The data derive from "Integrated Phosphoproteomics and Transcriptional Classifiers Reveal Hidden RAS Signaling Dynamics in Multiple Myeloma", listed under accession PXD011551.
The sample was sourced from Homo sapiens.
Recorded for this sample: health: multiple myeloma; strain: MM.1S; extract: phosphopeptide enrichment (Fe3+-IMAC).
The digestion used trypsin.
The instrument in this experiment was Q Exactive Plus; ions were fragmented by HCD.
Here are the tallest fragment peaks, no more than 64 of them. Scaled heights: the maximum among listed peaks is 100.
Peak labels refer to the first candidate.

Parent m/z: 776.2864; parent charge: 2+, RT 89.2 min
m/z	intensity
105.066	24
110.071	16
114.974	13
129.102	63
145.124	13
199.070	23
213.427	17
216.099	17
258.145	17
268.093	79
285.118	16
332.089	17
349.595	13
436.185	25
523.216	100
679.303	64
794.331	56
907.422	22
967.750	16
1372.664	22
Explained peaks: 436.185 is y(3) +C[+57.0215]EK, 523.216 is y(4) +S, 679.303 is y(6) +GV, 794.331 is y(7) +D, 907.422 is y(8) +I, 216.099 is b(2) +SQ, 129.102 is y(1)-H2O, 258.145 is y(2)-H2O, 199.070 is b(2)-NH3, 285.118 is b(3)-H3PO4
Peptide candidates:
  SQS[+79.9663]M[+15.9949]DIDGVSC[+57.0215]EK [98%]
Molecular formula: C56H95N16O29PS2
Calculated monoisotopic mass: 1550.5630 Da
Error: -3.1 ppm
Matched intensity: 64%
Bonds covered: 6 of 12
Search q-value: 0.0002
Protein: Ubiquitin conjugation factor E4 B (UBE4B, O95155)
Location: 103-115
Organism: Homo sapiens
Order taken from the database: S1-Q2, S3-D5, G8-V9, C11-K13